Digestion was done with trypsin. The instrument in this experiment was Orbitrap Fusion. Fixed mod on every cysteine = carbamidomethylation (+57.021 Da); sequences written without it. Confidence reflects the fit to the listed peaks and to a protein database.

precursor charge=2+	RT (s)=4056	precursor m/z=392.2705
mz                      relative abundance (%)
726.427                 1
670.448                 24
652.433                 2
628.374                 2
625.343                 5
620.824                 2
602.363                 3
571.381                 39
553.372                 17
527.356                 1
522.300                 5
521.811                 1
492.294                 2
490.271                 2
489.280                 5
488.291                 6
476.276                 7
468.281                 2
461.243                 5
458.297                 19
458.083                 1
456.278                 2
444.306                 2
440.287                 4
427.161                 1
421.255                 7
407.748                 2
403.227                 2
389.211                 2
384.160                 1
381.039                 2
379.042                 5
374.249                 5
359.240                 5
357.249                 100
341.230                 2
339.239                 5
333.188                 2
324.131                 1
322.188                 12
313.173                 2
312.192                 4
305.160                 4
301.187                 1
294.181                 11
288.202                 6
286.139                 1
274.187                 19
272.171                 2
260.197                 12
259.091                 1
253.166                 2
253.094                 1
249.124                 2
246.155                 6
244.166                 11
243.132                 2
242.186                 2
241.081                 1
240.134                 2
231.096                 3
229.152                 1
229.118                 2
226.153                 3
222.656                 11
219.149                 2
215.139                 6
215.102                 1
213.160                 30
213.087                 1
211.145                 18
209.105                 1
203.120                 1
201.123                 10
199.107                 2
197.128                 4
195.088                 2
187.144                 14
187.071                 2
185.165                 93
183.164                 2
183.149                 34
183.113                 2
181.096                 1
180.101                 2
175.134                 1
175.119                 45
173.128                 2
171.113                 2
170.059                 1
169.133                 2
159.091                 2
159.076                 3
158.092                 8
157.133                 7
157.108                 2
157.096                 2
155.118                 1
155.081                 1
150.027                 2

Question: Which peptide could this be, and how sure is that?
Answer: IVLTPIK
Confidence: 99%
Close rivals: none in contention

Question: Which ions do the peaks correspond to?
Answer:
y2	260.20
y3	357.25
y4	458.30
y5	571.38
y6	670.45
b2	213.16
y2-H2O	242.19
y3-H2O	339.24
y4-H2O	440.29
y5-H2O	553.37
y6-H2O	652.43
a2	185.17
TP-CO internal	171.11
TP-H2O internal	181.10
PI-CO internal	183.15
LT-CO internal	187.14
LT-H2O internal	197.13
TP internal	199.11
PI internal	211.15
LT internal	215.14
LTP-H2O internal	294.18
LTP internal	312.19

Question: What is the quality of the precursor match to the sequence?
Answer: The mass error is -0.2 ppm, as the calculated m/z is 392.2706.